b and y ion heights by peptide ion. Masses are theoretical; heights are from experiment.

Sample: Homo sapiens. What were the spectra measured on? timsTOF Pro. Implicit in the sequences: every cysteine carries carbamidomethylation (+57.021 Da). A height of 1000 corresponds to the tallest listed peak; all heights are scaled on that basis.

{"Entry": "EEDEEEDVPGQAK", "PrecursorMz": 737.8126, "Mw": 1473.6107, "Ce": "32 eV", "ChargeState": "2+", "masses": [218.150, 403.230, 500.283, 972.463, 975.343], "heights": [564, 613, 1000, 552, 423], "ann": ["y2", "y4", "y5", "y9", "b8"]}

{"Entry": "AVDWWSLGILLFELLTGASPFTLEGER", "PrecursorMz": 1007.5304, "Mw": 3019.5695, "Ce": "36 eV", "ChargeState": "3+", "masses": [361.183, 472.219, 490.226, 582.288, 603.310, 658.298, 745.330, 745.896, 858.414, 883.952, 915.436, 940.494, 948.479, 1028.520, 1035.510, 1106.548, 1163.569, 1264.617, 1377.701], "heights": [607, 452, 615, 859, 481, 407, 1000, 792, 274, 600, 511, 467, 385, 281, 830, 281, 437, 178, 341], "ann": ["y3", "b4", "y4", "y11^2+", "y5", "b5", "b6", "y14^2+", "b7", "y16^2+", "b8", "y17^2+", "y8", "b9", "y9", "y10", "y11", "y12", "y13"]}

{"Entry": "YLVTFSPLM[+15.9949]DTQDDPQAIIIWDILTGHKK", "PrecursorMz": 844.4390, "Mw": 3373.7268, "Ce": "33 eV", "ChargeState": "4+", "masses": [277.155, 376.223, 570.336, 624.339, 711.371, 921.508, 924.523, 982.036, 1046.065, 1068.543, 1096.589, 1154.103, 1284.618], "heights": [1000, 448, 66, 640, 772, 551, 581, 868, 706, 427, 853, 890, 360], "ann": ["b2", "b3", "y5", "b5", "b6", "b8", "y16^2+", "y17^2+", "y18^2+", "b9", "y19^2+", "y20^2+", "b11"]}

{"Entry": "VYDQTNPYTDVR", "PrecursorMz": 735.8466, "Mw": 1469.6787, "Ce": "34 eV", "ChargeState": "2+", "masses": [263.139, 274.187, 378.166, 389.214, 490.262, 506.225, 607.272, 721.315, 750.378, 864.421, 965.469, 981.431, 1093.527, 1208.554, 1371.618], "heights": [641, 852, 508, 547, 508, 1000, 930, 648, 430, 461, 938, 617, 234, 734, 383], "ann": ["b2", "y2", "b3", "y3", "y4", "b4", "b5", "b6", "y6", "y7", "y8", "b8", "y9", "y10", "y11"]}

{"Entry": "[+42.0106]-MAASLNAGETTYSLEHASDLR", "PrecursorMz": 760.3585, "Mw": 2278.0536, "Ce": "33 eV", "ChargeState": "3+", "masses": [470.746, 514.262, 595.794, 646.318, 696.841, 701.329, 758.350, 761.363, 789.873, 827.401, 940.485, 996.436, 1027.517, 1339.583], "heights": [688, 172, 683, 866, 570, 516, 167, 1000, 344, 462, 382, 564, 349, 65], "ann": ["y8^2+", "y9^2+", "y10^2+", "y11^2+", "y12^2+", "b7", "b8", "y13^2+", "y14^2+", "y7", "y8", "b19^2+", "y9", "b13"]}

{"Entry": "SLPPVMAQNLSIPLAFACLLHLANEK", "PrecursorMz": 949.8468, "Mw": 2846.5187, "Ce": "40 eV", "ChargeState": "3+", "masses": [298.176, 390.198, 461.235, 469.277, 574.320, 584.811, 625.338, 693.864, 696.375, 711.378, 798.932, 824.433, 824.462, 898.990, 938.476, 955.532, 1051.560, 1076.583, 1097.577, 1112.101, 1137.610, 1138.593, 1251.677], "heights": [533, 773, 207, 673, 813, 640, 693, 753, 1000, 313, 380, 413, 633, 433, 407, 487, 160, 120, 380, 487, 520, 480, 287], "ann": ["b3", "y3", "y4", "y8^2+", "y5", "y10^2+", "b6", "y12^2+", "b7", "y6", "y14^2+", "b8", "y7", "y16^2+", "b9", "y17^2+", "b10", "y19^2+", "y9", "y20^2+", "b21^2+", "b11", "b12"]}

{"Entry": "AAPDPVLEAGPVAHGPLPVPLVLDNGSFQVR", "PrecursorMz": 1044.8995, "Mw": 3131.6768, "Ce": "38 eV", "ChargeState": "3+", "masses": [664.366, 672.867, 793.409, 807.411, 904.507, 922.438, 1035.522, 1049.588, 1292.692, 1389.769], "heights": [618, 1000, 588, 637, 529, 833, 108, 765, 824, 422], "ann": ["b7", "y12^2+", "b8", "y7", "y17^2+", "y8", "y9", "b22^2+", "b27^2+", "y27^2+"]}

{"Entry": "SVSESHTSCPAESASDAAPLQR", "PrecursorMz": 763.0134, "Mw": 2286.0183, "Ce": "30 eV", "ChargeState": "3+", "masses": [385.711, 429.227, 488.195, 513.314, 572.240, 572.783, 584.352, 636.762, 655.389, 656.828, 680.278, 715.796, 728.321, 759.312, 770.416, 815.353, 816.826, 852.344, 857.448, 887.863, 928.485, 975.384, 1015.517, 1050.966, 1056.961, 1143.474, 1272.516], "heights": [703, 694, 703, 679, 383, 641, 856, 349, 325, 727, 737, 833, 852, 507, 230, 330, 569, 564, 282, 278, 311, 349, 1000, 330, 330, 230, 321], "ann": ["y7^2+", "y8^2+", "b9^2+", "y4", "b11^2+", "y11^2+", "y5", "b12^2+", "y6", "y13^2+", "b13^2+", "b14^2+", "b7", "b15^2+", "y7", "b8", "b16^2+", "b17^2+", "y8", "b18^2+", "y9", "b9", "y10", "y20^2+", "b21^2+", "b11", "b12"]}

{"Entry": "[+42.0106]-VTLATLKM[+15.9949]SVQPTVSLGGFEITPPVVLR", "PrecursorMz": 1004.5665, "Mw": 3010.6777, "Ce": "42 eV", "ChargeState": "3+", "masses": [288.203, 385.245, 583.393, 585.848, 664.368, 680.445, 699.411, 714.892, 742.927, 781.493, 807.942, 891.512, 894.577, 921.506, 1003.549, 1023.620, 1102.618, 1166.627, 1170.688, 1227.710, 1230.676, 1284.731, 1484.847, 1527.845], "heights": [58, 43, 512, 372, 377, 459, 401, 594, 657, 1000, 382, 372, 43, 295, 275, 300, 454, 420, 111, 420, 92, 150, 126, 343], "ann": ["y2", "b7^2+", "y5", "y10^2+", "b12^2+", "y6", "y13^2+", "b13^2+", "y14^2+", "y7", "b15^2+", "y17^2+", "y8", "b18^2+", "b9", "y9", "b10", "b22^2+", "y10", "y11", "b11", "y12", "y14", "b14"]}

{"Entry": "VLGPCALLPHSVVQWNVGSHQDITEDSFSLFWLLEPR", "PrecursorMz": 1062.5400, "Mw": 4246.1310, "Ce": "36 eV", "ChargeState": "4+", "masses": [272.172, 401.214, 514.298, 580.827, 622.845, 627.382, 813.462, 960.530, 1073.614, 1160.566, 1189.077, 1254.644], "heights": [326, 946, 626, 428, 1000, 435, 538, 483, 401, 701, 646, 728], "ann": ["y2", "y3", "y4", "y9^2+", "b12^2+", "y5", "y6", "y7", "y8", "y19^2+", "y20^2+", "b23^2+"]}